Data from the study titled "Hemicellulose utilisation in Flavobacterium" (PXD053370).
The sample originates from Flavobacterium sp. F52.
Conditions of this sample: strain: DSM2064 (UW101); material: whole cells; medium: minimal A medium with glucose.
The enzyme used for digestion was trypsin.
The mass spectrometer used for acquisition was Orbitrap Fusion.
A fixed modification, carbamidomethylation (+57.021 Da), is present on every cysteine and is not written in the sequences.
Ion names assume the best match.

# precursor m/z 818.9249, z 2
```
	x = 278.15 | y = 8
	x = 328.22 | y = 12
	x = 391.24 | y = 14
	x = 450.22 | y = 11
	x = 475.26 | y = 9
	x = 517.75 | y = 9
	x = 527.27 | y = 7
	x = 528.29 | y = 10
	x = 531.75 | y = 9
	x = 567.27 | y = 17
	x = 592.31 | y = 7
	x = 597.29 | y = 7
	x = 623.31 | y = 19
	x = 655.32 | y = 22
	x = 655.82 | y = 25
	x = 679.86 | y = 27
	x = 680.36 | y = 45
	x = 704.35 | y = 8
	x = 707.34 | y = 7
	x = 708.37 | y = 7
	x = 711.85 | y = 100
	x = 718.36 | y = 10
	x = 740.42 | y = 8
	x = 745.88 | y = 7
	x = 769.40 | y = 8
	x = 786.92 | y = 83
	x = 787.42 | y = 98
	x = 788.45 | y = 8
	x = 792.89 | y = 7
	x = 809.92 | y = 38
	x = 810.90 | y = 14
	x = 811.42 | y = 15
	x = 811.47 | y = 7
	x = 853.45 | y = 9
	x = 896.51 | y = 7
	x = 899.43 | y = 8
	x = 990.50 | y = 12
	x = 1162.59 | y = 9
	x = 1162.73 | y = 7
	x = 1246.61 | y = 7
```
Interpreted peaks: 278.15 is y2; 391.24 is y3; 853.45 is y7; 990.50 is y8; 1162.59 is y10; 655.32 is y11++; 711.85 is y12++; 328.22 is b3; 475.26 is b4; 899.43 is b8; 450.22 is b8++; 531.75 is b9++; 567.27 is b10++; 1246.61 is b11; 680.36 is b12++; 745.88 is b13++; 623.31 is y11-CH4SO++; 679.86 is y12-CH4SO++; 528.29 is b5-H2O; 786.92 is precursor-CH4SO++; 809.92 is precursor-H2O++; 655.82 is y11++ iso1; 787.42 is precursor-CH4SO++ iso1
Plausible peptides: {"TIIM(+15.99)ATHDYALLMK": 0.85, "TILM(+15.99)ATHDYALLMK": 0.15}
Modified residues: oxidation on M4
Calculated mass: 1635.8364 Da
Mass error: -0.7 ppm
Bond coverage: 11 of 13
Stretches of unproven order: T1-I2, A5-T6